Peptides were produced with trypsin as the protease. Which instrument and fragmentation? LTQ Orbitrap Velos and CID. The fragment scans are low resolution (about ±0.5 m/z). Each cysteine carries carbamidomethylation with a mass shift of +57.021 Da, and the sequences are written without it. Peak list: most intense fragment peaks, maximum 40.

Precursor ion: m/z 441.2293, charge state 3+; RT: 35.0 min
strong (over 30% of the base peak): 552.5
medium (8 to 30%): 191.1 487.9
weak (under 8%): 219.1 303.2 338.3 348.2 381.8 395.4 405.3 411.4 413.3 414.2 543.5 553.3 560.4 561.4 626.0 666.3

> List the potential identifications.
AFEVLSNEEKR, 0.99

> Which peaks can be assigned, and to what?
552.5 y9^2+ | 487.9 y8^2+ | 191.1 a2 | 219.1 b2 | 626.0 y10^2+ | 348.2 b3

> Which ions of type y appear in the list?
y8, y9 and y10.

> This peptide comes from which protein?
Protein HLJ1 (HLJ1, P48353), residues 68 to 78.

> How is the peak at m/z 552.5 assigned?
m/z 552.5 is y9^2+: the last 9 residues (EVLSNEEKR), charge 2+.